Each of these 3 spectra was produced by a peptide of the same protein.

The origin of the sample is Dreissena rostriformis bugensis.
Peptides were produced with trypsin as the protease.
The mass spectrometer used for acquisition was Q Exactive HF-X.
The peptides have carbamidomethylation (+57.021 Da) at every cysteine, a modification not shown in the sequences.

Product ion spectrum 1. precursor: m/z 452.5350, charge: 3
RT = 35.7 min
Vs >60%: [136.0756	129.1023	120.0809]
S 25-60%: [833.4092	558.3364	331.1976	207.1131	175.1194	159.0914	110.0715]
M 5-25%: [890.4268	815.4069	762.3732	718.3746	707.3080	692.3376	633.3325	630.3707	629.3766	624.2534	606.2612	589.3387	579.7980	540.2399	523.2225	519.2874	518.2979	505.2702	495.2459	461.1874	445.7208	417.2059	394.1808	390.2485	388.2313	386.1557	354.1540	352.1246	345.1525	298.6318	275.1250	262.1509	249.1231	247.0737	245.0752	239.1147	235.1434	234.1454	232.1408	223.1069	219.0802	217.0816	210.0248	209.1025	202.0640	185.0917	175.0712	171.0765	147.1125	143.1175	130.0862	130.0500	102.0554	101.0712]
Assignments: Imm-Q 101.0712, Imm-E 102.0554, Imm-F 120.0809, y_1 175.1194, a_2 249.1231, y_2 262.1509, y_3 390.2485, y_7^2 417.2059, y_4 505.2702, y_9^2 540.2399, y_5 633.3325, y_6 762.3732, y_7-H2O 815.4069, y_7 833.4092
Possible sequences:
1) FEDMAEQDKSR (0.99)
Probable second peptide in the scan: HAQGETTAGINVR, 3+, precursor 451.90. Ions: b_2 209.1025, y_3 388.2313, b_4 394.1808, b_5 523.2225, y_5 558.3364, y_6 629.3766

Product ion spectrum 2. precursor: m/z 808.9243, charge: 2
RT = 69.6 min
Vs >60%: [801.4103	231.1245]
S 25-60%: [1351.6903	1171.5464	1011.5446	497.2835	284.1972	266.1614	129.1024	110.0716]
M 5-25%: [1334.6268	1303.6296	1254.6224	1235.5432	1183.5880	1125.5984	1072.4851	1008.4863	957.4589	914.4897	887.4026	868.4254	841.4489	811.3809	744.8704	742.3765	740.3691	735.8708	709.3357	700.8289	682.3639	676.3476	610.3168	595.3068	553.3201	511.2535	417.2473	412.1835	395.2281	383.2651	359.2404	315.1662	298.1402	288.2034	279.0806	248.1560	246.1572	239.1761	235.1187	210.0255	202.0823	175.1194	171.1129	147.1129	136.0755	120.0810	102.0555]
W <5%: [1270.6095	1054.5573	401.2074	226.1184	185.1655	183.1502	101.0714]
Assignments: Imm-E 102.0555, Imm-H 110.0716, Imm-F 120.0810, y_1-H2O 129.1024, y_1 147.1129, y_2 248.1560, b_2 266.1614, int. PAE 298.1402, y_3 395.2281, int. PAEN 412.1835, int. VVFA 417.2473, int. PAENV 511.2535, y_5 595.3068, int. PAENVV 610.3168, y_12^2 676.3476, b_13^2 735.8708, y_6 742.3765, y_13^2 744.8704, y_7 841.4489, y_9 1054.5573, y_10 1183.5880, y_11 1254.6224, y_12 1351.6903
Possible sequences:
1) KHPAENVVFAEFTK (0.99)
Probable second peptide in the scan: VALVYGQM(ox)NEPPGAR, 2+, precursor 809.41. Ions: b_2 171.1129, y_1 175.1194, y_2 246.1572, b_3 284.1972, b_4 383.2651, y_5 497.2835, y_7 740.3691, y_8 887.4026, y_10 1072.4851, y_11 1235.5432

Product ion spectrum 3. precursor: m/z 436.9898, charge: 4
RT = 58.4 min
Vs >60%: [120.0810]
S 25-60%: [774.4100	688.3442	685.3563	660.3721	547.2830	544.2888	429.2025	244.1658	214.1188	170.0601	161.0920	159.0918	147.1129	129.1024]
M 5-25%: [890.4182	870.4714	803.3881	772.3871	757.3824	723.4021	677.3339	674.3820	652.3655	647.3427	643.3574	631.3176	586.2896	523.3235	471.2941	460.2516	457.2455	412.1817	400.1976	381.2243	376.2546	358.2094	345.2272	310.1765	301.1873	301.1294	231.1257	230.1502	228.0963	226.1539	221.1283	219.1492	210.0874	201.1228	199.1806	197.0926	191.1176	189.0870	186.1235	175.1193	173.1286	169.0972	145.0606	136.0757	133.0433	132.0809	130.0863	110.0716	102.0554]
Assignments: Imm-E 102.0554, Imm-H 110.0716, Imm-F 120.0810, y_1-H2O 129.1024, y_1-NH3 130.0863, y_1 147.1129, y_3 376.2546, int. PAEN 412.1817, int. NVVF 460.2516, y_4 523.3235, y_11-H2O^2 647.3427, y_5 652.3655, b_6 677.3339, y_6 723.4021, y_7 870.4714
Possible sequences:
1) KHPAENVVFAEFTKK (0.99)

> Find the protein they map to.
HMG box domain-containing protein (DPMN_112028, A0A9D4QPJ6, Dreissena polymorpha).

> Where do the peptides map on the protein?
KHPAENVVFAEFTK (29-42), KHPAENVVFAEFTKK (29-43), FEDMAEQDKSR (59-69).

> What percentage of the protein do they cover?
13% of the sequence (26 out of 205 residues).